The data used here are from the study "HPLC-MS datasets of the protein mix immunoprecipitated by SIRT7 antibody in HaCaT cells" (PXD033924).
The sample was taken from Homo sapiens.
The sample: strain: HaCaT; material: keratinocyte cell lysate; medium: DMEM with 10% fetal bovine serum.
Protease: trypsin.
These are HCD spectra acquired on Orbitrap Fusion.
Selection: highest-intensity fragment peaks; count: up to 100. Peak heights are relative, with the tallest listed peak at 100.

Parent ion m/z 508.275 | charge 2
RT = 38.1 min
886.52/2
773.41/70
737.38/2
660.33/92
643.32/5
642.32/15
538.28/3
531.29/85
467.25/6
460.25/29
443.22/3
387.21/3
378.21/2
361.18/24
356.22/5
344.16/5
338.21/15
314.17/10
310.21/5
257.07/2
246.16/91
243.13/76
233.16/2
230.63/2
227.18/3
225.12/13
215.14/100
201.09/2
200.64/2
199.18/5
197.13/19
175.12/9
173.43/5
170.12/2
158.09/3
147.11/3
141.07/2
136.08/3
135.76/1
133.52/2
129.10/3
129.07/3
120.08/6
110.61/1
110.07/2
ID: ELLEAVDAR (99%)
Calculated monoisotopic mass: 1014.5346 Da | Share of listed intensity explained: 90% | Cleavages seen: 7 of 8 | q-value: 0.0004 | Protein's organism: Homo sapiens | Residues the ladder does not order: E1-L2
Assigned peaks: y1 at 175.12; y2 at 246.16; y3 at 361.18; y4 at 460.25; y4^2 at 230.63; y5 at 531.29; y6 at 660.33; y7 at 773.41; y7^2 at 387.21; b2 at 243.13; b3 at 356.22; y1-17 at 158.09; y3-17 at 344.16; y4-17 at 443.22; y6-18 at 642.32; y7-18^2 at 378.21; b2-18 at 225.12; b3-18 at 338.21; b4-18 at 467.25; a2 at 215.14; LL-28 internal at 199.18; EA internal at 201.09; LL internal at 227.18; LEA internal at 314.17